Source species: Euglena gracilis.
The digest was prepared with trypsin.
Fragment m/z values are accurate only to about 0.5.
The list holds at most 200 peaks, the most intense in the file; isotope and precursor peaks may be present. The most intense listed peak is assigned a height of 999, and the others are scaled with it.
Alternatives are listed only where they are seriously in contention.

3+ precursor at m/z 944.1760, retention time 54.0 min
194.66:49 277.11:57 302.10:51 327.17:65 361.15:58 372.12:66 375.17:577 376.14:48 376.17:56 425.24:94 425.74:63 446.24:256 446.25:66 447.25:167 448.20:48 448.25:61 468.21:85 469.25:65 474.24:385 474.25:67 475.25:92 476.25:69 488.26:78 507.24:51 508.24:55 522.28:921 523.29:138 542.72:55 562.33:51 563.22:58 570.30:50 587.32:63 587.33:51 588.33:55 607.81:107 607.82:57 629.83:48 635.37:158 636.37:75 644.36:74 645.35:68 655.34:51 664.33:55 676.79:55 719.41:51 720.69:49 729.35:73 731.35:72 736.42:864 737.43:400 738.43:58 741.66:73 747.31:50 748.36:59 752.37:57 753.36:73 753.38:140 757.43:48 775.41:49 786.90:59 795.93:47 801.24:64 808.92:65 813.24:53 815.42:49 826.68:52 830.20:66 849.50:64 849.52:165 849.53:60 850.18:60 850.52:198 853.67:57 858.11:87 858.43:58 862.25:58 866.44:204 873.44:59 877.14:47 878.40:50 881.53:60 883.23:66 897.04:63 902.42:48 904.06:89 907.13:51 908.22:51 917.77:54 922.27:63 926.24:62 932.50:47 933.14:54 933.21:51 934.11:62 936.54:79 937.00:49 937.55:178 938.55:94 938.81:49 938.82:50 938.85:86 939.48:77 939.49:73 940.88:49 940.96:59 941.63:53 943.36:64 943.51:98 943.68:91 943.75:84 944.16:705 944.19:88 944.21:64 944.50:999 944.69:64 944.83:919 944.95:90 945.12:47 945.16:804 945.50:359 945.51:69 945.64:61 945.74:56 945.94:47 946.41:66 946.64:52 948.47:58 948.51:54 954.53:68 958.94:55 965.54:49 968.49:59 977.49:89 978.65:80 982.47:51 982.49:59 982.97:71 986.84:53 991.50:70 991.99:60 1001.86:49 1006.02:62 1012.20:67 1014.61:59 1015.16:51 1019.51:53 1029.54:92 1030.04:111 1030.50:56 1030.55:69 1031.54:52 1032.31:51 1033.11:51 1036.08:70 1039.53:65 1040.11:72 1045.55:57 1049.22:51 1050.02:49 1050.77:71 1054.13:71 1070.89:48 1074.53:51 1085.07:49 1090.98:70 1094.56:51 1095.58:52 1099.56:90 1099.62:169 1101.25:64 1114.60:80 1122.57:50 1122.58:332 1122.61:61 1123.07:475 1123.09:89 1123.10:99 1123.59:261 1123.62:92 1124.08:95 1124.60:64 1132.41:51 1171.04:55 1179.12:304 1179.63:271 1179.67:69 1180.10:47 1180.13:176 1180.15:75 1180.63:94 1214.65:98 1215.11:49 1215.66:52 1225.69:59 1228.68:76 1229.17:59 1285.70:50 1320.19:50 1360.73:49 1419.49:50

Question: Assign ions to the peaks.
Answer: 375.17 = b3, 376.14 = b3+i, 425.24 = y3, 446.24 = a4, 474.24 = b4, 522.28 = y4, 523.29 = y4+i, 587.32 = b5, 607.81 = y10(2+), 635.37 = y5, 636.37 = y5+i, 644.36 = b6, 736.42 = y6, 737.43 = y6+i, 849.52 = y7, 866.44 = b16(2+), 936.54 = y8, 977.49 = y17-NH3(2+) or y17-H2O(2+), 1030.04 = y18(2+), 1074.53 = b10, 1099.62 = y9, 1123.07 = y20(2+), 1179.12 = y21(2+), 1214.65 = y10, 1228.68 = y22(2+)

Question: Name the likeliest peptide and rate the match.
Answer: IFNVLGESVDKMGLIDYSITLPIHR
P(correct): 99%
Competing matches: n/a